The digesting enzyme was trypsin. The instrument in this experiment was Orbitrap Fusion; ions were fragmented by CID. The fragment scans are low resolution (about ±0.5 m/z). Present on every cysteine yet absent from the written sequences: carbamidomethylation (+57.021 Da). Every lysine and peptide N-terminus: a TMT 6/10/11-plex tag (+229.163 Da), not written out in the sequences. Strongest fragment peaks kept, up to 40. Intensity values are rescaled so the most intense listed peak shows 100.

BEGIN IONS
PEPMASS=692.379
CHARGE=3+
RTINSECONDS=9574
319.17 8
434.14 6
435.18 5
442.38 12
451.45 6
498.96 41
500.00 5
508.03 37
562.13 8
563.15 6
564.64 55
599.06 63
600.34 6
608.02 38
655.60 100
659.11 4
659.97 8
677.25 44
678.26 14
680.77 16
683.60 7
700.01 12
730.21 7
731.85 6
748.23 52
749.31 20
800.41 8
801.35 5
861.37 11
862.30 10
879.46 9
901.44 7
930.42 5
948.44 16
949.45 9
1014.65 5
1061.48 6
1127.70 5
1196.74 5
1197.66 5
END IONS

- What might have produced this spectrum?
  - VGALTETLLSLADQDGSR [secure]

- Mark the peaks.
  319.17 y3 | 434.14 y4 | 508.03 b8^2 | 562.13 y5 | 564.64 b9^2 | 599.06 b10-H2O^2 | 608.02 b10^2 | 655.60 b11-H2O^2 | 677.25 y6 | 678.26 y6+i | 700.01 b12^2 | 730.21 y7-H2O | 748.23 y7 | 749.31 y7+i | 800.41 b6 | 801.35 b6+i | 861.37 y8 | 879.46 b15^2 | 901.44 b7 | 930.42 y9-H2O | 948.44 y9 | 949.45 y9+i | 1014.65 b8 | 1061.48 y10 | 1127.70 b9 | 1196.74 b10-H2O